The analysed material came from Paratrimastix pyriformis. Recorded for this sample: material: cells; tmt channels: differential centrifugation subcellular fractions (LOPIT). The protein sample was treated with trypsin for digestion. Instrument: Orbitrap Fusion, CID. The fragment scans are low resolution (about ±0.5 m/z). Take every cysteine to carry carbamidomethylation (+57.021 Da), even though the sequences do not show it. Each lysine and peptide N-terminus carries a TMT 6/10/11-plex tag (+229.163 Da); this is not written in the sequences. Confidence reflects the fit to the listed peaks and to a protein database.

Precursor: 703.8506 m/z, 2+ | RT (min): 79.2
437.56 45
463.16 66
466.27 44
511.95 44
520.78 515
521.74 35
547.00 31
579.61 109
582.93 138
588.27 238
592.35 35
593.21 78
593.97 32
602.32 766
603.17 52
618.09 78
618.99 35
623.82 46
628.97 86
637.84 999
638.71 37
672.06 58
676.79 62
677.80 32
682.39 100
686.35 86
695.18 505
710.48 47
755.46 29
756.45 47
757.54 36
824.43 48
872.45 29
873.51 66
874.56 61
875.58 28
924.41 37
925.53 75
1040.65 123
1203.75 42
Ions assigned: [(582.93, "y5"), (466.27, "b2"), (579.61, "b3"), (710.48, "b4"), (824.43, "b5"), (925.53, "b6"), (1040.65, "b7"), (520.78, "b7^2"), (1203.75, "b8"), (602.32, "b8^2"), (637.84, "b9^2"), (924.41, "y8-NH3"), (628.97, "b9-H2O^2"), (682.39, "a4"), (695.18, "precursor-H2O^2")]
Call: VHLMNTDYAN, probability 99%
Mods: only the fixed ones | Chemical formula: C58[13C]4H96N15[15N]O19S | Theoretical neutral mass: 1405.6863 Da | Error: +0.3 ppm | Matched intensity: 72% | Protein: V-type proton ATPase subunit (PAPYR_3653, A0ABQ8UM46) | Peptide ends: one end was not made by the enzyme | Residues whose order the peaks leave open: V1-H2